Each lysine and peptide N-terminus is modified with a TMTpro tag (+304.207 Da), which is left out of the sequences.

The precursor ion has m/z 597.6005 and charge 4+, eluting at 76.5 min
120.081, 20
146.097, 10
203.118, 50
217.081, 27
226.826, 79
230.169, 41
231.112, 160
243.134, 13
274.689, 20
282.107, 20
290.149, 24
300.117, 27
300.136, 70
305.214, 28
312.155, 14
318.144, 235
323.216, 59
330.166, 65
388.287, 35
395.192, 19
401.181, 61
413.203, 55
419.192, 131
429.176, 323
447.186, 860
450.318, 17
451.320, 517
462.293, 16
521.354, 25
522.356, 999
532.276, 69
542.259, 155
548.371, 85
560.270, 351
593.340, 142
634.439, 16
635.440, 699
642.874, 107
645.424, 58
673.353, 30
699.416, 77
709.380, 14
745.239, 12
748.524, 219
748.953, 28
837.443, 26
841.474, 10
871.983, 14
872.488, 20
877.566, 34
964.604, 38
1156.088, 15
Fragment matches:
ion	m/z
y1 +K	451.320
y2 +P	548.371
y2++	274.689
y3 +P	645.424
y3++	323.216
b3++ +GEK	462.293
b5++ +FD	593.340
b6++ +V	642.874
b7++ +I	699.416
b8++ +V	748.953
b10++ +MD	871.983
imm. F	120.081
whole tag	305.214
b10++ iso1	872.488
Ranking: {"GEKFDVIVMDPPK": 0.99}
Modified residues: only the fixed ones
Molecular formula: C91[13C]21H182N18[15N]6O29S
Calculated monoisotopic mass: 2386.3752 Da
Precursor error: -1.0 ppm
Share of listed intensity explained: 19%
Cleavages seen: 8 of 12
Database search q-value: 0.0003
Measured neutral mass: 2386.373 Da

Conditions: Enzymatic digestion was performed using trypsin. Data were collected on Orbitrap Fusion Lumos.